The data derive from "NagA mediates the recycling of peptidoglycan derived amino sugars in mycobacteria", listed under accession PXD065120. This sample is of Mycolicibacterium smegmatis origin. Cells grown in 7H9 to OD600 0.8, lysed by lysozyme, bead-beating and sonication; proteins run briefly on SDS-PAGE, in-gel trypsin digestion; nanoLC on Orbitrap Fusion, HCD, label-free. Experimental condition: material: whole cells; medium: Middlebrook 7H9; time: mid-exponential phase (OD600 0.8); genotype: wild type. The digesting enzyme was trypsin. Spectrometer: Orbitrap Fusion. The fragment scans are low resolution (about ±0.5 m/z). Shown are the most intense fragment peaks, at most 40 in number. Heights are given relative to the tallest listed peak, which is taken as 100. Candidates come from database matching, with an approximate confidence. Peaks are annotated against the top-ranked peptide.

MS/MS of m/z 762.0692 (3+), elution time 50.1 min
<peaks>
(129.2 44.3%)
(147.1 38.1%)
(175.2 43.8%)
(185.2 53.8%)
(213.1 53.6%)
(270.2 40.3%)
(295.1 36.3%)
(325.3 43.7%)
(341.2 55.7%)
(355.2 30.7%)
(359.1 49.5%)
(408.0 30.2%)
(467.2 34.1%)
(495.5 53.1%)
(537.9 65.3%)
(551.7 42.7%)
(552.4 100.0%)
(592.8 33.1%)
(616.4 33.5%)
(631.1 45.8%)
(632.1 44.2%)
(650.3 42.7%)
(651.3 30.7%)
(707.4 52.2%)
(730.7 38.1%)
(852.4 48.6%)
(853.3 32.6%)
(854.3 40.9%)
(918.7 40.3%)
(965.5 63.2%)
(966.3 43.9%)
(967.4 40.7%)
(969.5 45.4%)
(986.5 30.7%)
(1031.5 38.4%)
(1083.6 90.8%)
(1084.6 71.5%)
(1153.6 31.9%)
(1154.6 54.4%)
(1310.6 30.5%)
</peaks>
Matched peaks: 1083.6 [y10]; 1084.6 [y10 13C]; 965.5 [b10]; 359.1 [y3]; 966.3 [b10 13C]; 551.7 [b11++]; 650.3 [b13++]; 147.1 [y1]; 467.2 [b4]; 986.5 [y9]
Possible sequences: {"LSEHLAAGADHVPVQVLTSPDK": "strong"}
Modified residues: none
Theoretical neutral mass: 2283.1859 Da
Mass error: -0.1 ppm
Intensity explained: 28%
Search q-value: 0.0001
Precursor neutral mass: 2283.186 Da
Stretches of unproven order: L1-H4, L5-D10, V14-S19, P20-D21